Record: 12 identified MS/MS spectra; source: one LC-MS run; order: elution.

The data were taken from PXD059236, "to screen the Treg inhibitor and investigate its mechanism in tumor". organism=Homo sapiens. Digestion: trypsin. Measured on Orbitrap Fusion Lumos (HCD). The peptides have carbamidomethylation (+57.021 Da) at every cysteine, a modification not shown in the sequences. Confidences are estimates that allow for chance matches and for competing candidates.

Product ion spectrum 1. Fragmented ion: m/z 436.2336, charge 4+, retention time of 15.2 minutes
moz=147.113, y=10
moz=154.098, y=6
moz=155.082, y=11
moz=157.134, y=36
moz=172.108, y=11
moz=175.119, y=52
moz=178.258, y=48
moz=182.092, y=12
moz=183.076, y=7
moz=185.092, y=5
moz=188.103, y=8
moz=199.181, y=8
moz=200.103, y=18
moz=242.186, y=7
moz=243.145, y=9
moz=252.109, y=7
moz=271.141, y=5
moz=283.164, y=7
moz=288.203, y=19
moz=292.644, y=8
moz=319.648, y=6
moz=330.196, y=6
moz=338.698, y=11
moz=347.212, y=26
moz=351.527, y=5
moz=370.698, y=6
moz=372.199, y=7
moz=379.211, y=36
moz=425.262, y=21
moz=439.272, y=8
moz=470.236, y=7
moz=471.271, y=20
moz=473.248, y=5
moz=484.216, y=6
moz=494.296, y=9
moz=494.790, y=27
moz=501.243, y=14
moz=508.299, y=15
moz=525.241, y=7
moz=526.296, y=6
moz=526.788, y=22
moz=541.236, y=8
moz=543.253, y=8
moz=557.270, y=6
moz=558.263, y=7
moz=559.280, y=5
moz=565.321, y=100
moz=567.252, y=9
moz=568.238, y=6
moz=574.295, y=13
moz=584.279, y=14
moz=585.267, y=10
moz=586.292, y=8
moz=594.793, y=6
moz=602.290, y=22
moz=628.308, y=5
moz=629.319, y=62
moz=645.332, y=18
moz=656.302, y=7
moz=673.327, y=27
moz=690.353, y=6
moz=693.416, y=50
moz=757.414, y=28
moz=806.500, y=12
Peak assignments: 175.119 y1 | 188.103 a2 | 271.141 AQA internal | 288.203 y2 | 292.644 b5-H2O++ | 347.212 y6-CH4SO++ | 370.698 y6-NH3++ | 372.199 b3 | 379.211 y6++ | 425.262 y3 | 439.272 y8-CH4SO++ | 471.271 y8++ | 473.248 a4 | 484.216 b4-NH3 | 501.243 b4 | 508.299 y4-CH4SO | 526.788 y9-NH3++ | 565.321 y5-CH4SO | 574.295 a5 | 584.279 b5-H2O | 585.267 b5-NH3 | 602.290 b5 | 629.319 y5 | 645.332 a6 | 656.302 b6-NH3 | 673.327 b6 | 693.416 y6-CH4SO | 757.414 y6 | 806.500 y7-CH4SO
Assignment: NTRETAQAIKGM(+15.99)HIR
Estimated probability: 99%
Other possibilities: n/a

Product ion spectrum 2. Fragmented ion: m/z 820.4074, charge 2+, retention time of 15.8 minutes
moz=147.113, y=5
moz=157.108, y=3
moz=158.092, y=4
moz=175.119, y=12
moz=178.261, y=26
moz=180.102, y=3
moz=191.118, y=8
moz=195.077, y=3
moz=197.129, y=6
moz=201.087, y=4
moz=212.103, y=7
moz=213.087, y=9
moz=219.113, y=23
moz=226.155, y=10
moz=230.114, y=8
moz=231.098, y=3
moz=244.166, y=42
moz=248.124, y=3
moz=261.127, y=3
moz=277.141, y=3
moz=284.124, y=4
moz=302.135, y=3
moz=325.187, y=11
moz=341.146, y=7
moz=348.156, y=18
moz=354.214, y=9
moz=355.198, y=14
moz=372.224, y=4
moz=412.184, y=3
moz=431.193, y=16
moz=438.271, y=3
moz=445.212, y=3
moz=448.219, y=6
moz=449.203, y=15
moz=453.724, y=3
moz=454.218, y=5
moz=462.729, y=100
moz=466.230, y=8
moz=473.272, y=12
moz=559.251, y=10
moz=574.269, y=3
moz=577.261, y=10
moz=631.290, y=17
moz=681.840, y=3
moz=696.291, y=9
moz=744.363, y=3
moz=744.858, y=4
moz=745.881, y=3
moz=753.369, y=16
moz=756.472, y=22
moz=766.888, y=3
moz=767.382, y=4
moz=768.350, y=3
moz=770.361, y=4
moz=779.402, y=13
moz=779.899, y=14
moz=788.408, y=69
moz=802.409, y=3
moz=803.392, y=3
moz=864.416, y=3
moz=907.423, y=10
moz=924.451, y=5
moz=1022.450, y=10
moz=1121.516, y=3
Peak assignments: 157.108 y1-H2O | 158.092 y1-NH3 | 175.119 y1 | 197.129 b2-CH4SO | 261.127 b2 | 325.187 b3-CH4SO | 438.271 b4-CH4SO | 454.218 y11-NH3++ | 462.729 y11++ | 574.269 y8 | 631.290 y9 | 681.840 y15-NH3++ | 770.361 y10-NH3 | 788.408 p-CH4SO++ | 907.423 y11-NH3 | 924.451 y11 | 1022.450 y12-NH3 | 1121.516 y13-NH3
Assignment: LM(+15.99)QLVDHRGGGGGGGGR
Estimated probability: 90%
Other possibilities: n/a

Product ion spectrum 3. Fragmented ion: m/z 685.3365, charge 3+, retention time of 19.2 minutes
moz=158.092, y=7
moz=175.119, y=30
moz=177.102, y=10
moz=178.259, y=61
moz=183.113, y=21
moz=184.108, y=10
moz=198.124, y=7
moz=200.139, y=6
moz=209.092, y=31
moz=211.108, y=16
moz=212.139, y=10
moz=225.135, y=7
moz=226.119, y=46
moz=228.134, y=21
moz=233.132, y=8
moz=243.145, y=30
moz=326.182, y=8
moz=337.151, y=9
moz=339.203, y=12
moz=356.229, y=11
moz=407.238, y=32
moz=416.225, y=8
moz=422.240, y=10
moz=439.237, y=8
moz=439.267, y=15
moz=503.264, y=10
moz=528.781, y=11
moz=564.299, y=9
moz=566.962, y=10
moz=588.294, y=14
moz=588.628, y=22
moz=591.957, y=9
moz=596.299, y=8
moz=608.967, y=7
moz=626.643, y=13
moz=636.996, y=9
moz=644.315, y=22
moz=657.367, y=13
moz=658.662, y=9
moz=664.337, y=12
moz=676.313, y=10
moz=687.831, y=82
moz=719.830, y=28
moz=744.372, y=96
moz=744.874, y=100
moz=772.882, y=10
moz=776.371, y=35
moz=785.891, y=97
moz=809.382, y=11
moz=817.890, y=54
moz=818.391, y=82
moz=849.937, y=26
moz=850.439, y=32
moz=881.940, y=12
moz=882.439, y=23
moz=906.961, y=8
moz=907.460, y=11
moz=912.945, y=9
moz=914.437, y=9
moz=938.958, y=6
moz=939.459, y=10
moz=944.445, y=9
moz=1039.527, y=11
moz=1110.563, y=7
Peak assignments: 158.092 y1-NH3 | 175.119 y1 | 200.139 a2 | 211.108 b2-NH3 | 228.134 b2 | 339.203 b3-NH3 | 356.229 b3 | 407.238 y7-CH4SO++ | 416.225 y4-CH4SO | 439.237 y7++ | 439.267 b4-CH4SO | 503.264 b4 | 564.299 y11-CH4SO++ | 596.299 y11++ | 644.315 y12-CH4SO++ | 657.367 y6-CH4SO | 676.313 y12++ | 687.831 y13-CH4SO++ | 719.830 y13++ | 744.372 y14-CH4SO++ | 744.874 y14-CH4SO++ M+1 | 776.371 y14++
Assignment: INKM(+15.99)LSCAGADRLQTGM(+15.99)R
Estimated probability: 90%
Other possibilities: n/a

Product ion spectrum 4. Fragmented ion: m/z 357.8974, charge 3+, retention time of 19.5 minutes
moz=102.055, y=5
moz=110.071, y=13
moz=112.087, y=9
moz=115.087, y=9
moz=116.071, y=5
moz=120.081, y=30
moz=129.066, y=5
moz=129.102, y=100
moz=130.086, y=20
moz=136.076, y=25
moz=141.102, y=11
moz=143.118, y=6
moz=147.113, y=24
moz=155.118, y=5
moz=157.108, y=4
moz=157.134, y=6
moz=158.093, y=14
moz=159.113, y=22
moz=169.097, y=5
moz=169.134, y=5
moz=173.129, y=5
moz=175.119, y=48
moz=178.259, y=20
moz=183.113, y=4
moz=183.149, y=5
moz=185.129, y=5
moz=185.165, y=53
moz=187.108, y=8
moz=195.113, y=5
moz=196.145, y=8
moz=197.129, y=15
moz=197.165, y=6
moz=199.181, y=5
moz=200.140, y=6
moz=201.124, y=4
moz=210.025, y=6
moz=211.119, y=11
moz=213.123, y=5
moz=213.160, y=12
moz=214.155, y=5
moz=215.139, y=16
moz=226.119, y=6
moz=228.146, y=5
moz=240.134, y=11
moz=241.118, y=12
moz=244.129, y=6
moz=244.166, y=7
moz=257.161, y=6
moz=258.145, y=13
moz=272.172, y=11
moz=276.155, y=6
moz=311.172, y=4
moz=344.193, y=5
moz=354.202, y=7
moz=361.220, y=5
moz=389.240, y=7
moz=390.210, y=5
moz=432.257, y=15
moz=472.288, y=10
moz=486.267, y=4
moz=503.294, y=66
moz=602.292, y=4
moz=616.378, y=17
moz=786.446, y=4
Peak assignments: 102.055 imm E | 129.102 y1-H2O | 130.086 y1-NH3 | 147.113 y1 | 240.134 b2-H2O | 241.118 b2-NH3 | 258.145 b2 | 276.155 y2 | 354.202 b3-NH3 | 389.240 y3
Assignment: KEILAKLEK
Estimated probability: 90%
Other possibilities: n/a

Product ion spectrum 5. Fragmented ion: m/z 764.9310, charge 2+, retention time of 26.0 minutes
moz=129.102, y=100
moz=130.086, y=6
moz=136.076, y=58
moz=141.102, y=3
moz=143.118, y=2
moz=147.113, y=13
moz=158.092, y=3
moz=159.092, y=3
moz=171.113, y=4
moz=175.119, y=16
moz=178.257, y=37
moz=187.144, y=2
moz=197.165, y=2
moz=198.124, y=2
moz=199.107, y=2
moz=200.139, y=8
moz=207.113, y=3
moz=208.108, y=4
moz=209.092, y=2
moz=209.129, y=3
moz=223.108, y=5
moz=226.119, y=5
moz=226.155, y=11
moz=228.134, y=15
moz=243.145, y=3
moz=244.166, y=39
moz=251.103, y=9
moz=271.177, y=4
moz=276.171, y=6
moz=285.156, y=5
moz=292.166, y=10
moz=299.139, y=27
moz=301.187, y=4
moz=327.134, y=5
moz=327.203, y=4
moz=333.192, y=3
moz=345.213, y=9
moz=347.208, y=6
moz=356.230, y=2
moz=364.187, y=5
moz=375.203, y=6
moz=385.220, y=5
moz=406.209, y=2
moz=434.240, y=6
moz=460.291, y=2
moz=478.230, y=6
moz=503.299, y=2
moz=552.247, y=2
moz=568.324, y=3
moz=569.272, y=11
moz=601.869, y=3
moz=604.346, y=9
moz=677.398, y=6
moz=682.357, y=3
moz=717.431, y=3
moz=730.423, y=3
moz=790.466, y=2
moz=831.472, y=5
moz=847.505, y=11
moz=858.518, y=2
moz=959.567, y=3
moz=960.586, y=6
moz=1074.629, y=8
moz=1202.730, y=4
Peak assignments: 129.102 y1-H2O | 130.086 y1-NH3 | 136.076 imm Y | 147.113 y1 | 226.155 y2-H2O | 228.134 GLG internal | 244.166 y2 | 285.156 NIG internal | 299.139 a2 | 327.134 b2 | 327.203 y3-H2O | 333.192 GFK internal | 345.213 y3 | 356.230 KNI internal | 375.203 GLGF internal | 406.209 YKN internal | 434.240 GFKT internal | 552.247 b4-NH3 | 569.272 b4 | 601.869 y11++ | 677.398 y6 | 682.357 b5 | 847.505 y8 | 960.586 y9 | 1074.629 y10 | 1202.730 y11
Assignment: YYKNIGLGFKTPK
Estimated probability: 99%
Other possibilities: n/a

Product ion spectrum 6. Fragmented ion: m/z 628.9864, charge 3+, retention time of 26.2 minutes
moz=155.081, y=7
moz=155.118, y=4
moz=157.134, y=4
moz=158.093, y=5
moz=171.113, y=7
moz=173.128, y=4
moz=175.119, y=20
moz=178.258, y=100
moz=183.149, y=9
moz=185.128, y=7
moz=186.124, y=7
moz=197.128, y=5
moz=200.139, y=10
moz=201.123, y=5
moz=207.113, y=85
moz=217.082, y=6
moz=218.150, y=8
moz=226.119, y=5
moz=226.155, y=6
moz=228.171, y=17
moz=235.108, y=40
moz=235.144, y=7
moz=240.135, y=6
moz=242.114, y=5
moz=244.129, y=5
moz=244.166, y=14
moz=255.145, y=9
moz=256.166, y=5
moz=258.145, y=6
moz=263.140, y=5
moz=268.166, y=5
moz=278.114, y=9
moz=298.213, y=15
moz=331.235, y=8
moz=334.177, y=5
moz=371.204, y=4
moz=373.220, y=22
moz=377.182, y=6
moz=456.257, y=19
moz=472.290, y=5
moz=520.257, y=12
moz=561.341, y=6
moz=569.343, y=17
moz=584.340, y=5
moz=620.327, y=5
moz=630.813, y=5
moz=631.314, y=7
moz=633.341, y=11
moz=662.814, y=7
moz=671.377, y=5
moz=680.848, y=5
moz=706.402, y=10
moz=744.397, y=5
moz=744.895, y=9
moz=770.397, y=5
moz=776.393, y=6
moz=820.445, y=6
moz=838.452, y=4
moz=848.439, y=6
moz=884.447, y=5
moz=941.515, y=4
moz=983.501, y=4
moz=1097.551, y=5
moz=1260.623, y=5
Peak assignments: 158.093 y1-NH3 | 175.119 y1 | 207.113 a2 | 235.108 b2 | 334.177 b3 | 373.220 y3 | 377.182 VYN internal | 456.257 y4-CH4SO | 520.257 y4 | 561.341 b5 | 569.343 y5-CH4SO | 630.813 y10-CH4SO++ | 631.314 y10-CH4SO++ M+1 | 633.341 y5 | 662.814 y10++ | 706.402 b6-H2O | 744.397 y12-CH4SO++ | 770.397 y6 | 776.393 y12++ | 820.445 b7-H2O | 838.452 b7 | 884.447 y7 | 983.501 b8-H2O | 1097.551 b9-H2O | 1260.623 y10-CH4SO
Assignment: SFVKVYNYNHLM(+15.99)PTR
Estimated probability: 99%
Other possibilities: n/a

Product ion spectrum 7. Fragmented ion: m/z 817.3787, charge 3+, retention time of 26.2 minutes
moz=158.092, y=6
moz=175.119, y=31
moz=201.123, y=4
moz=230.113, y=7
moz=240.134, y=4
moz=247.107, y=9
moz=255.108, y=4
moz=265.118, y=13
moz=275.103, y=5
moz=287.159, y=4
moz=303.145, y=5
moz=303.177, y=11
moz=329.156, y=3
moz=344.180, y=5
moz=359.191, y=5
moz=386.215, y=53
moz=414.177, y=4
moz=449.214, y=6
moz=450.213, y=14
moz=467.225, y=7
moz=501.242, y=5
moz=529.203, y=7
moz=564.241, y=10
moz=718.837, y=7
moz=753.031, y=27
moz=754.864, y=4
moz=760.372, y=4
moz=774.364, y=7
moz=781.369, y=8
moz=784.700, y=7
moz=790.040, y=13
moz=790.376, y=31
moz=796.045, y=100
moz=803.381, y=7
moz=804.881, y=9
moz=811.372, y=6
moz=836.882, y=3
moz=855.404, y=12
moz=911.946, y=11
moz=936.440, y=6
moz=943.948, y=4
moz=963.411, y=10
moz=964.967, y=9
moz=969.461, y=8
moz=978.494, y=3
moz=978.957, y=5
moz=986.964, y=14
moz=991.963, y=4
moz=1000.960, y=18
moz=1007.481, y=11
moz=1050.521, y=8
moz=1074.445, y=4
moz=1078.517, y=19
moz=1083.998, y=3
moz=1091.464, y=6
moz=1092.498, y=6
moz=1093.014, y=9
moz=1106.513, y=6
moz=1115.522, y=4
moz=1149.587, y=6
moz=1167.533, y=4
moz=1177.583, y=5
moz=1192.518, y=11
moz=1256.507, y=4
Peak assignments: 158.092 y1-NH3 | 175.119 y1 | 230.113 TAG internal | 265.118 a2 | 275.103 b2-H2O | 303.177 y3 | 386.215 y4-CH4SO | 449.214 b3 | 450.213 y4 | 501.242 y5-CH4SO | 564.241 b4 | 774.364 y20+++ | 796.045 p-CH4SO+++ | 804.881 y15-CH4SO++ | 811.372 p-H2O+++ | 836.882 y15++ | 911.946 y17-CH4SO++ | 943.948 y17++ | 991.963 b17-H2O++ | 1000.960 b17++ | 1007.481 b9 | 1050.521 a10 | 1078.517 b10 | 1149.587 a11 | 1177.583 b11 | 1256.507 y10-NH3
Assignment: EYRDLTTAGAVTQCYRDM(+15.99)GAR
Estimated probability: 90%
Other possibilities: n/a

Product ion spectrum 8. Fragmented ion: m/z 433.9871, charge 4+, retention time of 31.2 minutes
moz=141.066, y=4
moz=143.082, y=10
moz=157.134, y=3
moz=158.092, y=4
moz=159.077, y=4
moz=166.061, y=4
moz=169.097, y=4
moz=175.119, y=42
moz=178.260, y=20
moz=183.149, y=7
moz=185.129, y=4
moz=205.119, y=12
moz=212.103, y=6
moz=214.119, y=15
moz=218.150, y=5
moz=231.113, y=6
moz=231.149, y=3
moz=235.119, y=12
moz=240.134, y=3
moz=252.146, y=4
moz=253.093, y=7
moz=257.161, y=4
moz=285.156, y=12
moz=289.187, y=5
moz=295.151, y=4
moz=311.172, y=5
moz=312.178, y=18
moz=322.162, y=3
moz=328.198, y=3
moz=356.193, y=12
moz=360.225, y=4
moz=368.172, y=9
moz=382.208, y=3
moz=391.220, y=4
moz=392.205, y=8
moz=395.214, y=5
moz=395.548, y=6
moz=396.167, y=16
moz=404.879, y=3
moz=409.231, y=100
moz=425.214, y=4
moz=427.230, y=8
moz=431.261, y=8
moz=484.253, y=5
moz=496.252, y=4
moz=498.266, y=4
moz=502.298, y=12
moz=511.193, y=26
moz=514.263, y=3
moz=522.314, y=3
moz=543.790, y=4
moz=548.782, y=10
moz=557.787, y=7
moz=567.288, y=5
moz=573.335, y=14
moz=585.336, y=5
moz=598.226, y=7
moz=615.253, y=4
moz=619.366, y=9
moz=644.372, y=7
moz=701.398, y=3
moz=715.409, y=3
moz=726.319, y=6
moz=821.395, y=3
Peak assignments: 158.092 y1-NH3 | 175.119 y1 | 205.119 y3++ | 231.113 a2 | 235.119 PH internal | 253.093 HD internal | 295.151 y2-NH3 | 312.178 y2 | 368.172 a3 | 391.220 y3-H2O | 392.205 y3-NH3 | 396.167 b3 | 409.231 y3 | 484.253 b8++ | 511.193 b4 | 522.314 y4 | 548.782 b9-H2O++ | 557.787 b9++ | 598.226 b5 | 619.366 y5 | 726.319 b6 | 821.395 b7-H2O
Assignment: (-17.03)-QFHDSKIKFPLPHR
Estimated probability: 99%
Other possibilities: n/a

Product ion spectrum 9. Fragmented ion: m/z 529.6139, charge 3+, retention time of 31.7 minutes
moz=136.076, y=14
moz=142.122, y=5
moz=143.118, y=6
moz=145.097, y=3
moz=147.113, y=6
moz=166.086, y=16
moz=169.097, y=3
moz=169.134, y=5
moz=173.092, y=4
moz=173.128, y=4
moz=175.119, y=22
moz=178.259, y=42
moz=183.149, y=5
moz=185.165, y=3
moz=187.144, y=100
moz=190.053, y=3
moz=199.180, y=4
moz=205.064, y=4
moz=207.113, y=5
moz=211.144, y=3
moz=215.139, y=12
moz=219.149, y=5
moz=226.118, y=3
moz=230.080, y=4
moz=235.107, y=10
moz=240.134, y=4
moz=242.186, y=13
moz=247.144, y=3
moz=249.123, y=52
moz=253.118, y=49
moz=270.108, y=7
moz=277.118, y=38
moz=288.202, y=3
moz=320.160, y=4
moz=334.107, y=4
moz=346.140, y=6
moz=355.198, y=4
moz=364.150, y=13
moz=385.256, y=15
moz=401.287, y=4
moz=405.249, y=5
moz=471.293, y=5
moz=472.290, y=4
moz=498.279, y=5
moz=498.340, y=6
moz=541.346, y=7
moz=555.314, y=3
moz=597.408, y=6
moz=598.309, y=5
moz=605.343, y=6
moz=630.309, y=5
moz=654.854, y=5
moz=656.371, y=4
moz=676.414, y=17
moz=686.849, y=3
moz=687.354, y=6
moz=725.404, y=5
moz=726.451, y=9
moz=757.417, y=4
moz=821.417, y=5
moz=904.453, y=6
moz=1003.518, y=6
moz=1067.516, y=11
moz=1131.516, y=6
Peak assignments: 136.076 imm Y | 175.119 y1 | 187.144 a2 | 215.139 b2 | 288.202 y2 | 401.287 y3 | 405.249 LKY internal | 541.346 y5-CH4SO | 598.309 y10-CH4SO++ | 605.343 y5 | 630.309 y10++ | 654.854 y11-CH4SO++ | 656.371 y6-CH4SO | 686.849 y11++ | 757.417 y7-CH4SO | 821.417 y7 | 904.453 y8-CH4SO | 1067.516 y9-CH4SO | 1131.516 y9
Assignment: TILKYM(+15.99)TDGM(+15.99)LLR
Estimated probability: 99%
Other possibilities: n/a

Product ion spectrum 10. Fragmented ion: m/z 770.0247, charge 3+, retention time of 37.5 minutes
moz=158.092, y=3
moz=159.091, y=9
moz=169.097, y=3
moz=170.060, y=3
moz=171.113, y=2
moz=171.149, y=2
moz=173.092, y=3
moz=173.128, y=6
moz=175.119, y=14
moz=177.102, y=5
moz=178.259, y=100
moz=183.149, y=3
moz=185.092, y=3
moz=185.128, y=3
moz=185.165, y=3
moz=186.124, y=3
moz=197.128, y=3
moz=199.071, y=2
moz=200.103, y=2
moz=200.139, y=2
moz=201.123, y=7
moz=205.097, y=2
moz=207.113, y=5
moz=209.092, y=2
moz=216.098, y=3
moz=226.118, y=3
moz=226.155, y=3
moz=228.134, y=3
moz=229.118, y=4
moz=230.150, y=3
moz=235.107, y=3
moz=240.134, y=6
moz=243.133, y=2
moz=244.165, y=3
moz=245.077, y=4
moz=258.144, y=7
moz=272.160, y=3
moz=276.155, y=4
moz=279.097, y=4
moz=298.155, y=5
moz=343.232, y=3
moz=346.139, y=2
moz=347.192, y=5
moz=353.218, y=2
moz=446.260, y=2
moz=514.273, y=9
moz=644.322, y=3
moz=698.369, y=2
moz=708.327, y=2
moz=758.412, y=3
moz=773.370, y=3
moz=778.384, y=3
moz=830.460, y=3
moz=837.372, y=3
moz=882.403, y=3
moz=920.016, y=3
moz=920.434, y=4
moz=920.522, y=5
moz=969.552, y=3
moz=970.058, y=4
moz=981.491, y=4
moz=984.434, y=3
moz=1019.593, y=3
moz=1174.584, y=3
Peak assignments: 158.092 b2++ | 159.091 imm W | 258.144 y2-H2O | 276.155 y2 | 298.155 b2-NH3 | 347.192 y3 | 446.260 y4 | 644.322 y6-CH4SO | 708.327 y6 | 773.370 y7-CH4SO | 837.372 y7 | 920.434 y8-CH4SO | 984.434 y8
Assignment: KWGFTKFNADEFEDM(+15.99)VAEK
Estimated probability: 90%
Other possibilities: n/a

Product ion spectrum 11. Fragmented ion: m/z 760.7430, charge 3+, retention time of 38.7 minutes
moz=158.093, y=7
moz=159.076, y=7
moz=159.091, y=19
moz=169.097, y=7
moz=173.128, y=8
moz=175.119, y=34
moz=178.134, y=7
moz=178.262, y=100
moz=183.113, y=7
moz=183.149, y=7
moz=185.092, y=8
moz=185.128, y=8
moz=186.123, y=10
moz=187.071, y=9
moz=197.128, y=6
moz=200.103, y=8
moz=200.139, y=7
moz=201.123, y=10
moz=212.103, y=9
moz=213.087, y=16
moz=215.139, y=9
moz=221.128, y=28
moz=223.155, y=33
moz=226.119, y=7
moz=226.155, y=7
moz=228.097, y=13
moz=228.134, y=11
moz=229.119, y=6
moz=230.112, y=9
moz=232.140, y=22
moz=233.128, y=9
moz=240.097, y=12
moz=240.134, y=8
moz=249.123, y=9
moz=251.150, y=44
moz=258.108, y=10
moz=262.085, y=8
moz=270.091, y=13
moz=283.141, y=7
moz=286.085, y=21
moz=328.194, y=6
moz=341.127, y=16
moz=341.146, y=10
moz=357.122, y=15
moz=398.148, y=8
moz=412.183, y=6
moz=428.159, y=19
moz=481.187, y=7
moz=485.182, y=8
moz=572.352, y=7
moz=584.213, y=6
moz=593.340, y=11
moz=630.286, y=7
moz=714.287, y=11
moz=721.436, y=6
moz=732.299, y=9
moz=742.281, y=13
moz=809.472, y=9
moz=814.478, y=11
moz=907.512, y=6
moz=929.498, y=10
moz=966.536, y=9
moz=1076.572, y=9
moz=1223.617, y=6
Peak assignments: 158.093 y1-NH3 | 175.119 y1 | 240.134 b2 | 572.352 y5 | 814.478 y7 | 929.498 y8 | 1076.572 y9
Assignment: (-17.03)-QKNIKHSGNITFDEIVNIAR
Estimated probability: 90%
Other possibilities: n/a

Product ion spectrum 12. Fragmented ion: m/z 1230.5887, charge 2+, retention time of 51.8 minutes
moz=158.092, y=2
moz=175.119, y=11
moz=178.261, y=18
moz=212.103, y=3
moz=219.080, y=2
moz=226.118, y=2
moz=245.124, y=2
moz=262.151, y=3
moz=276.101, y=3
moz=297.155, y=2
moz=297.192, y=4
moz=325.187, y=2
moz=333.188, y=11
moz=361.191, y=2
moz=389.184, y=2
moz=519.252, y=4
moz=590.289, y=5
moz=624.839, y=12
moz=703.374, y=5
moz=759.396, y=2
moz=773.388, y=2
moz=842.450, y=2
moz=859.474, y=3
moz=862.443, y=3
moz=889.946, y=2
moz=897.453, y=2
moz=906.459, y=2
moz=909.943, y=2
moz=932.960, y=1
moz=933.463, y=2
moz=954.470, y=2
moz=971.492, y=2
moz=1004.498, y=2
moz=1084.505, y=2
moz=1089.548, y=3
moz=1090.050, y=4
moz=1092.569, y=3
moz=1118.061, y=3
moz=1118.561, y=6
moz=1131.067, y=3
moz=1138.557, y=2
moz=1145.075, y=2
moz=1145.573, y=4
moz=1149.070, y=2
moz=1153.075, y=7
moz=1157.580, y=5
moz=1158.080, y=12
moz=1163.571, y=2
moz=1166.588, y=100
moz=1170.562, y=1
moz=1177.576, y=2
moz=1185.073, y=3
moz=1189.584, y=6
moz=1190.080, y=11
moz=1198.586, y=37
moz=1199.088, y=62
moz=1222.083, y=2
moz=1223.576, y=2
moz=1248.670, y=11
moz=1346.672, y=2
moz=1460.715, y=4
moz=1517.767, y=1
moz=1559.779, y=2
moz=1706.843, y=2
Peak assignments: 158.092 y1-NH3 | 175.119 y1 | 212.103 b3-CH4SO | 219.080 b2 | 245.124 y2-NH3 | 262.151 y2 | 276.101 b3 | 325.187 b4-CH4SO | 333.188 y3 | 361.191 a4 | 389.184 b4 | 519.252 y5 | 590.289 y6 | 624.839 y11++ | 703.374 y7 | 842.450 y8-NH3 | 859.474 y8 | 862.443 y15++ | 897.453 y16-NH3++ | 954.470 y17-NH3++ | 971.492 y9-NH3 | 1118.561 y10-NH3 | 1198.586 p-CH4SO++ | 1199.088 p-CH4SO++ M+1 | 1222.083 p-NH3++ | 1248.670 y11 | 1346.672 y12-NH3 | 1460.715 y13-NH3 | 1559.779 y14-NH3 | 1706.843 y15-NH3
Assignment: AM(+15.99)GIM(+15.99)NSFVNDIFERIAGEASR
Estimated probability: 99%
Other possibilities: n/a